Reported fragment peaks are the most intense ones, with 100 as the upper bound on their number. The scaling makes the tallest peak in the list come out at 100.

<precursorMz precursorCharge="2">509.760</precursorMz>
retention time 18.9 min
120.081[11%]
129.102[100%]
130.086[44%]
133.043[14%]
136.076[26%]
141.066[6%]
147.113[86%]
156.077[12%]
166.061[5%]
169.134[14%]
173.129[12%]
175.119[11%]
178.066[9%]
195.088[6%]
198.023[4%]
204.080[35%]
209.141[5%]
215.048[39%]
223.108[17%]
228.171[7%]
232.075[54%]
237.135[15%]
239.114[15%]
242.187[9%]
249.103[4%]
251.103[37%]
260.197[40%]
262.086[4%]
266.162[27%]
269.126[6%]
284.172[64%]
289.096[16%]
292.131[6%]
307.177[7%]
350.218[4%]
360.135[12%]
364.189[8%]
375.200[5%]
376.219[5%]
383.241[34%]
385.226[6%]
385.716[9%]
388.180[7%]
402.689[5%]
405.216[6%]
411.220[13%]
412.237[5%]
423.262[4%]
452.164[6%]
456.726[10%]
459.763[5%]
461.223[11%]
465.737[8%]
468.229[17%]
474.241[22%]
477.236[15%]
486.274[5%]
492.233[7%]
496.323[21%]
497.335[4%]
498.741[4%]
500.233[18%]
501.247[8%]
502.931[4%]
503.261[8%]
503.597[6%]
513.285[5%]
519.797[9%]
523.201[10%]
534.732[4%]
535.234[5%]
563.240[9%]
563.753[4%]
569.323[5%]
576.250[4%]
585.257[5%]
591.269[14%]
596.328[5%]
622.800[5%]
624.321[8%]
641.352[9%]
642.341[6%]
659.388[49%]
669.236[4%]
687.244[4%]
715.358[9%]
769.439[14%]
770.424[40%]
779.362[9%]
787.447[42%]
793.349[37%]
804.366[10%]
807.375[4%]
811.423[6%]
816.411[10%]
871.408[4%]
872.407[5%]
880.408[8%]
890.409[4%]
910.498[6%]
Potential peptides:
- AC(cam)QYIVHK, probability 99%
Modifications: carbamidomethylation on C2 | Molecular formula: C45H71N13O12S | Monoisotopic mass: 1017.5066 Da | Share of listed intensity explained: 50% | Precursor neutral mass: 1017.505 Da | Stretches of unproven order: none
Fragment ions: y1-H2O 129.102; y1-NH3 130.086; C(cam) immonium 133.043; Y immonium 136.076; y1 147.113; a2 204.080; b2 232.075; y2-H2O 266.162; y2 284.172; IVH internal 350.218; b3 360.135; y3 383.241; y6-NH3²⁺ 385.716; QYI internal 405.216; C(cam)QY internal 452.164; y7²⁺ 474.241; y4 496.323; precursor-NH3²⁺ 501.247; YIVH internal 513.285; b4 523.201; y5 659.388; y6-NH3 770.424; y6 787.447; b7 872.407

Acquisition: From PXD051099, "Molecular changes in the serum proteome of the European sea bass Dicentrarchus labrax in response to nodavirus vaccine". The specimen is from Dicentrarchus labrax. Conditions of this sample: material: blood serum. The protein sample was treated with trypsin for digestion. The instrument was Orbitrap Exploris 480.